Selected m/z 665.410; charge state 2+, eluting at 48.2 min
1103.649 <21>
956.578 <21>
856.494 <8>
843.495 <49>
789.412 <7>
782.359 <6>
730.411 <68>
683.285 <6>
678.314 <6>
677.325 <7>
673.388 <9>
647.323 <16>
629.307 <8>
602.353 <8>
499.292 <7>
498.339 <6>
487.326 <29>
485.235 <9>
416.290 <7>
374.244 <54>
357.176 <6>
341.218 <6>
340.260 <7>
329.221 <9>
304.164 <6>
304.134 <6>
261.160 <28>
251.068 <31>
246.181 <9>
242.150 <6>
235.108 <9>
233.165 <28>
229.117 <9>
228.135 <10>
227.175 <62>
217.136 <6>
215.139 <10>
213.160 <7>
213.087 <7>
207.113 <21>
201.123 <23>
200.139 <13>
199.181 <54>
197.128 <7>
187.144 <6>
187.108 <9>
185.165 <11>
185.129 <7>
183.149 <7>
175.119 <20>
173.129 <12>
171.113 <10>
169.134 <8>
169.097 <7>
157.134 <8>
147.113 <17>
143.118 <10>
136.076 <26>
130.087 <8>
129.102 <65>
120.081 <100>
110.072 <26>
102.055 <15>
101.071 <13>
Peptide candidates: {"LLFLLGADAGLVK": "very high"}
Cleavages seen: 10 of 12 | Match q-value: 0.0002 | Measured neutral mass: 1328.805 Da | Order taken from the database: G10-L11
Marked peaks: {"y1+": 147.113, "y2+": 246.181, "y4+": 416.290, "y6+": 602.353, "y7+": 673.388, "y8+": 730.411, "y10+": 956.578, "y11+": 1103.649, "b2+": 227.175, "b3+": 374.244, "b4+": 487.326, "b8+": 843.495, "y1-H2O+": 129.102, "y1-NH3+": 130.087, "a2+": 199.181, "int. LG-CO": 143.118, "int. LG": 171.113, "int. LV-CO": 185.165, "int. LV": 213.160, "int. LF-CO": 233.165, "int. LGA": 242.150, "int. LF": 261.160, "int. AGLV": 341.218, "int. LGAD": 357.176, "Imm-F": 120.081}

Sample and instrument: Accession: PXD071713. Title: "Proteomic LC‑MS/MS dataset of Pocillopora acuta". Sample: Pocillopora acuta. Experimental condition: material: whole larvae (pool of 10); time: planula larva. The proteins underwent trypsin digestion. Data were collected with HCD fragmentation on Q Exactive HF.